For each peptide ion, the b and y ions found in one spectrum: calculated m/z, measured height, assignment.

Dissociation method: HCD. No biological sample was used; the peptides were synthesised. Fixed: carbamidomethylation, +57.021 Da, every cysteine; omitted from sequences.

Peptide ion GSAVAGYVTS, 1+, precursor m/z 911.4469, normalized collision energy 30
207.0975 : 34 (y2)
216.0979 : 37 (b3)
306.1660 : 16 (y3)
315.1663 : 63 (b4)
386.2034 : 49 (b5)
443.2249 : 49 (b6)
469.2293 : 10 (y4)
606.2882 : 100 (b7)
705.3566 : 29 (b8)

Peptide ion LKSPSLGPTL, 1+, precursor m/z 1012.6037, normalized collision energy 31
233.1496 : 3 (y2)
242.1863 : 8 (b2)
329.2183 : 11 (b3)
330.2024 : 29 (y3)
387.2238 : 29 (y4)
500.3079 : 14 (y5)
513.3031 : 12 (b5)
587.3399 : 4 (y6)
626.3872 : 21 (b6)
683.4086 : 23 (b7)
684.3926 : 100 (y7)
771.4247 : 35 (y8)
780.4614 : 2 (b8)
881.5091 : 6 (b9)
899.5197 : 12 (y9)

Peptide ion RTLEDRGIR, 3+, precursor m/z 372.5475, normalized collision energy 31
175.1190 : 60 (y1)
251.1664 : 77 (y4(2+))
258.1561 : 22 (b2)
288.2030 : 12 (y2)
308.6799 : 100 (y5(2+))
345.2245 : 59 (y3)
371.2401 : 38 (b3)
414.7198 : 21 (b7(2+))
429.7432 : 14 (y7(2+))
480.2671 : 34 (y8(2+))
500.2827 : 40 (b4)
615.3097 : 30 (b5)

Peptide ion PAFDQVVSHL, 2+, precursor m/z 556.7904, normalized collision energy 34
132.1019 : 4 (y1)
169.0972 : 100 (b2)
269.1608 : 61 (y2)
316.1656 : 15 (b3)
356.1928 : 66 (y3)
431.1925 : 27 (b4)
455.2613 : 35 (y4)
491.2431 : 4 (b9(2+))
554.3297 : 14 (y5)
559.2511 : 15 (b5)
658.3195 : 18 (b6)
682.3882 : 12 (y6)
757.3879 : 6 (b7)
797.4152 : 25 (y7)
844.4199 : 5 (b8)
944.4836 : 45 (y8)
1015.5208 : 32 (y9)

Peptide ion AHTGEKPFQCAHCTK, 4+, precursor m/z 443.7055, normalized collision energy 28
147.1128 : 10 (y1)
209.1033 : 81 (b2)
248.1605 : 6 (y2)
273.1287 : 7 (y4(2+))
308.6472 : 2 (y5(2+))
310.1510 : 12 (b3)
367.1725 : 1 (b4)
383.5040 : 69 (y9(3+))
388.6625 : 2 (y6(2+))
408.1911 : 20 (y3)
426.2024 : 56 (y10(3+))
434.7192 : 7 (b8(2+))
452.6918 : 8 (y7(2+))
455.5437 : 2 (b12(3+))
488.2237 : 15 (y12(3+))
496.2150 : 23 (b5)
498.7485 : 5 (b9(2+))
508.8872 : 5 (b13(3+))
521.9062 : 93 (y13(3+))
526.2260 : 29 (y8(2+))
542.5698 : 8 (b14(3+))
545.2501 : 21 (y4)
567.5926 : 10 (y14(3+))
574.7524 : 100 (y9(2+))
578.7639 : 4 (b10(2+))
616.2872 : 12 (y5)
624.3100 : 8 (b6)
638.7999 : 8 (y10(2+))
703.3212 : 4 (y11(2+))
731.8319 : 11 (y12(2+))
776.3178 : 18 (y6)
904.3764 : 8 (y7)
1051.4448 : 5 (y8)
1148.4976 : 4 (y9)

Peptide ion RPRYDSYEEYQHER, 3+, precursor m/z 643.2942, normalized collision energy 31
175.1190 : 25 (y1)
344.6799 : 100 (b5(2+))
534.2489 : 12 (b8(2+))
598.7702 : 25 (b9(2+))
732.3423 : 25 (y5)
861.3849 : 12 (y6)
877.3819 : 25 (b13(2+))
886.3871 : 25 (y13(2+))
1240.5229 : 38 (y9)

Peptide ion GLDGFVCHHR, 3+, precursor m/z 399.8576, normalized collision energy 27
171.1128 : 27 (b2)
175.1190 : 25 (y1)
225.1220 : 3 (y3(2+))
286.1397 : 3 (b3)
305.1374 : 12 (y4(2+))
312.1779 : 23 (y2)
354.6716 : 22 (y5(2+))
428.2057 : 13 (y6(2+))
449.2368 : 22 (y3)
456.7165 : 52 (y7(2+))
514.2300 : 100 (y8(2+))
609.2674 : 54 (y4)
708.3358 : 26 (y5)
855.4042 : 3 (y6)

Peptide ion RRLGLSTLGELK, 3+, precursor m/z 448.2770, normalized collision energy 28
147.1128 : 11 (y1)
260.1969 : 16 (y2)
392.7430 : 2 (b7(2+))
446.2609 : 2 (y4)
449.2851 : 3 (b8(2+))
477.7958 : 11 (b9(2+))
542.3171 : 100 (b10(2+))
598.8591 : 16 (b11(2+))

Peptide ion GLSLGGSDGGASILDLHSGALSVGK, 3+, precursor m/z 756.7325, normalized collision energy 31
147.1128 : 8 (y1)
171.1128 : 58 (b2)
204.1343 : 51 (y2)
258.1448 : 87 (b3)
303.2027 : 20 (y3)
371.2289 : 2 (b4)
390.2347 : 32 (y4)
428.2504 : 9 (b5)
484.7798 : 6 (y10(2+))
485.2718 : 6 (b6)
503.3188 : 10 (y5)
542.2933 : 2 (y11(2+))
574.3559 : 5 (y6)
598.8353 : 10 (y12(2+))
631.3774 : 19 (y7)
655.3774 : 5 (y13(2+))
698.8934 : 20 (y14(2+))
718.4094 : 40 (y8)
734.4119 : 10 (y15(2+))
762.9227 : 15 (y16(2+))
791.4334 : 39 (y17(2+))
848.9468 : 18 (y18(2+))
855.4683 : 38 (y9)
892.4629 : 18 (y19(2+))
920.9736 : 33 (y20(2+))
949.4843 : 100 (y21(2+))
968.5524 : 32 (y10)
1006.0264 : 10 (y22(2+))
1049.5424 : 7 (y23(2+))
1083.5793 : 38 (y11)
1196.6633 : 45 (y12)
1309.7474 : 13 (y13)
1396.7794 : 20 (y14)
1467.8165 : 4 (y15)
1524.8380 : 3 (y16)
1581.8595 : 3 (y17)
1694.8344 : 2 (b19)

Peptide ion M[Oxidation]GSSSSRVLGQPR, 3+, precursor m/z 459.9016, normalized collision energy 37
175.1190 : 38 (y1)
205.0641 : 19 (b2)
272.1717 : 28 (y2)
400.2303 : 9 (y3)
413.2563 : 5 (y7(2+))
456.7723 : 27 (y8(2+))
457.2518 : 81 (y4)
500.2883 : 66 (y9(2+))
543.8044 : 100 (y10(2+))
570.3358 : 48 (y5)
587.3204 : 67 (y11(2+))
615.8311 : 93 (y12(2+))
669.4042 : 31 (y6)

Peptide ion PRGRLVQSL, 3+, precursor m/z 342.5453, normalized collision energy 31
132.1019 : 57 (y1)
219.1339 : 20 (y2)
234.1455 : 81 (b4(2+))
254.1611 : 11 (b2)
290.6875 : 39 (b5(2+))
340.2217 : 85 (b6(2+))
386.7374 : 6 (y7(2+))
404.2510 : 100 (b7(2+))
447.7670 : 19 (b8(2+))
467.2837 : 4 (b4)
580.3678 : 4 (b5)
679.4362 : 13 (b6)
807.4948 : 6 (b7)

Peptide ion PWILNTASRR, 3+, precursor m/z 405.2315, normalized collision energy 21
175.1190 : 1 (y1)
284.1393 : 20 (b2)
352.6935 : 2 (y6(2+))
397.2234 : 3 (b3)
409.2356 : 19 (y7(2+))
418.2521 : 1 (y3)
465.7776 : 100 (y8(2+))
558.8173 : 90 (y9(2+))

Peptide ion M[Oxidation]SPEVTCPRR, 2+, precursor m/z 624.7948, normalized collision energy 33
175.1190 : 26 (y1)
235.0747 : 15 (b2)
345.1792 : 2 (y5(2+))
394.7134 : 22 (y6(2+))
428.2728 : 6 (y3)
461.1701 : 3 (b4)
507.7611 : 100 (y8(2+))
551.2771 : 18 (y9(2+))
560.2385 : 3 (b5)
689.3511 : 10 (y5)
788.4196 : 7 (y6)
1014.5150 : 15 (y8)
1074.4707 : 9 (b9)